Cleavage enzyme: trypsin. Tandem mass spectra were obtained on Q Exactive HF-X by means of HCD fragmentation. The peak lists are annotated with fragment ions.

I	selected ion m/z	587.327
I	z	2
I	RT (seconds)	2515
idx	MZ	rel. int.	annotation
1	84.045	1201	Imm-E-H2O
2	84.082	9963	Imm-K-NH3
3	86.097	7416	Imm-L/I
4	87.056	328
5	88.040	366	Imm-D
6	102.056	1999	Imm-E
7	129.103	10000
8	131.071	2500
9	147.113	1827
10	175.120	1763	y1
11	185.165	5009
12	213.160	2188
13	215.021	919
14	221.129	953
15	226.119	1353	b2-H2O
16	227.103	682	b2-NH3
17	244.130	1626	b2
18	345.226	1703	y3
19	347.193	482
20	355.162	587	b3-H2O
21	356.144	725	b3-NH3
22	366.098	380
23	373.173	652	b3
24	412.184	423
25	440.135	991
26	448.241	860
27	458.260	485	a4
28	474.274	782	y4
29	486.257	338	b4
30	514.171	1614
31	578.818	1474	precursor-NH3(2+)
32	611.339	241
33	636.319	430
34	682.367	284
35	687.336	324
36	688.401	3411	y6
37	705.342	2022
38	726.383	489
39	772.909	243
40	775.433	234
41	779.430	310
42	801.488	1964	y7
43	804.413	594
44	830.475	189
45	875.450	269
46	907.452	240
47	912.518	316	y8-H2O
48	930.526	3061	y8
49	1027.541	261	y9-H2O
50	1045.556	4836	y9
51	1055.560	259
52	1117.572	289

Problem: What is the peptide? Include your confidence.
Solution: KDELTLEGIR
Est. probability: 99%
Next best: none close